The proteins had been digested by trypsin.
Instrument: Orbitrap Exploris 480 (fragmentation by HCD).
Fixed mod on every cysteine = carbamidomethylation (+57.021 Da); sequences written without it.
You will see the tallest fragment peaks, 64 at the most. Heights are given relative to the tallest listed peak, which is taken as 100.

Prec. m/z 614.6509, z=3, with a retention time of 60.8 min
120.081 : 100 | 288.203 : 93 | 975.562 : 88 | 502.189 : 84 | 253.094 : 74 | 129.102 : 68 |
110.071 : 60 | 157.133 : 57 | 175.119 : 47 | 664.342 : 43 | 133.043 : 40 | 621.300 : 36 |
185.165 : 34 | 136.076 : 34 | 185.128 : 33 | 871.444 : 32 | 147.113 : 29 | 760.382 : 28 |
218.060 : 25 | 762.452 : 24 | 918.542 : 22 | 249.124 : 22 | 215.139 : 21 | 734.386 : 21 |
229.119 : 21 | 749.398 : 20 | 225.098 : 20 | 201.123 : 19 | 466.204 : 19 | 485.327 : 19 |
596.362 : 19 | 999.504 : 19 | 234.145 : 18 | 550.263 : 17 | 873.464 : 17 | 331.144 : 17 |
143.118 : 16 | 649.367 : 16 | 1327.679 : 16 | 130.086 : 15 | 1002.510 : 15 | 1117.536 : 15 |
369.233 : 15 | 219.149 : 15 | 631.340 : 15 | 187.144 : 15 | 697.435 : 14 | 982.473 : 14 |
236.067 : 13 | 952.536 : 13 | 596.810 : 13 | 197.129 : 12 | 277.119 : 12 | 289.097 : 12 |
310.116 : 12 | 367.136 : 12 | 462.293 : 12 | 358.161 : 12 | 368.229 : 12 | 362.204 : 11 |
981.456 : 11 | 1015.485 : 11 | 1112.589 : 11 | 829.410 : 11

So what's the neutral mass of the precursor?
That works out to 1840.931 Da: (m/z − 1.00728) × 3.

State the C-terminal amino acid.
Lysine [K].

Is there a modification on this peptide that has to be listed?
No.

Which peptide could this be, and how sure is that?
IACGISGAIQHLAGMGSAK
How sure: very strong, 99%

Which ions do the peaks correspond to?
110.071 → immonium H
129.102 → y1-18
130.086 → y1-17
133.043 → immonium C(cam)
147.113 → y1
157.133 → a2
185.128 → b2
201.123 → y2-17
289.097 → int(ACG)
331.144 → int(CGI)
362.204 → y4
550.263 → y6
621.300 → y7
664.342 → y14^2+
734.386 → y8
749.398 → y16^2+
760.382 → b16-18^2+
829.410 → y17^2+
871.444 → y9
982.473 → y10-17
999.504 → y10
1112.589 → y11
1327.679 → y14

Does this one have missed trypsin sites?
None.

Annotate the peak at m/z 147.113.
Assignment for m/z 147.113: y1, i.e. the last residue (K), charge 1+.

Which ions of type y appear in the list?
y1, y4, y6, y7, y8, y9, y10, y11, y14, y16 and y17.